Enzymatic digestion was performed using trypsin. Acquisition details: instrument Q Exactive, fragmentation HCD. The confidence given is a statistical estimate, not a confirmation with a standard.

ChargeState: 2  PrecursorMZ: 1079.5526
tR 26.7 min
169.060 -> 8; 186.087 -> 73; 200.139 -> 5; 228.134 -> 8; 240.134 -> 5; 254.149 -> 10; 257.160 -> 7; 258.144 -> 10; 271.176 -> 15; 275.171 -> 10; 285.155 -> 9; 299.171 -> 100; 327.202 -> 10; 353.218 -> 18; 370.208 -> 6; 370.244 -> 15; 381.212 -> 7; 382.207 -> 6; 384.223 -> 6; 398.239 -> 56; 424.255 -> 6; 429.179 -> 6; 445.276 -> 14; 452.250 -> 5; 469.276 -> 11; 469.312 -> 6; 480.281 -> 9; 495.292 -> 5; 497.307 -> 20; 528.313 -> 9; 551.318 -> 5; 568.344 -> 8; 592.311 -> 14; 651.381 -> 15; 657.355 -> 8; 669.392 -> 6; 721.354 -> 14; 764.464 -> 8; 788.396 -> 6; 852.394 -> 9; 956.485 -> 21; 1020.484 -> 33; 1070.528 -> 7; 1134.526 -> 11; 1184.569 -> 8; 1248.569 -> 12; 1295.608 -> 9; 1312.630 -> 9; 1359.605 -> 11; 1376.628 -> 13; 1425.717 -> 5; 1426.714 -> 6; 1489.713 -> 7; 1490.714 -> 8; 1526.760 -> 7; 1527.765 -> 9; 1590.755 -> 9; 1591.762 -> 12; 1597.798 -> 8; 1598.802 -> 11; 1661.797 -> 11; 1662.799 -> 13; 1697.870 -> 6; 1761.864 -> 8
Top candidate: ANIVVATIQNNPAMEM(+15.99)GIQK
P(correct): 0.99
Not ruled out: none found
Modified residues: oxidation on M16 | Chemical formula: C91H156N26O30S2 | Monoisotopic mass: 2157.0922 Da | Error: -0.7 ppm | Backbone bonds with an ion: 15 of 19 | From protein: F420-non-reducing hydrogenase subunit A (mvhA, Q50783) | Order not shown by the fragments: A1-N2, P12-A13, G17-I18, Q19-K20
Interpreted peaks: b3 at 299.171; b2 at 186.087; b4 at 398.239; y9 at 1020.484; y9-CH4SO at 956.485; b5 at 497.307; a3 at 271.176; y3-H2O at 370.244; b7-H2O at 651.381; y5 at 592.311; y6 at 721.354; y4 at 445.276; y15 isotope at 1662.799; y12 at 1376.628; y11 at 1248.569; y14 isotope at 1591.762; y15-CH4SO isotope at 1598.802; y12-NH3 at 1359.605; y15 at 1661.797; y10 at 1134.526; y2 at 275.171; y2-NH3 at 258.144; internal-NIV at 327.202; b5-NH3 at 480.281; y14-CH4SO isotope at 1527.765; y14 at 1590.755; y5-CH4SO at 528.313; y7 at 852.394; y12-CH4SO at 1312.630; y11-CH4SO at 1184.569; y13 isotope at 1490.714; y6-CH4SO at 657.355; b2-NH3 at 169.060; b6 at 568.344; b8-H2O at 764.464; y15-CH4SO at 1597.798; internal-NI at 228.134; y14-CH4SO at 1526.760; y2-H2O at 257.160; y13 at 1489.713; y10-CH4SO at 1070.528; b4-NH3 at 381.212; y7-CH4SO at 788.396; internal-PAME at 429.179; y13-CH4SO isotope at 1426.714; a5 at 469.312; b7 at 669.392; b6-NH3 at 551.318; internal-NI-CO at 200.139; y13-CH4SO at 1425.717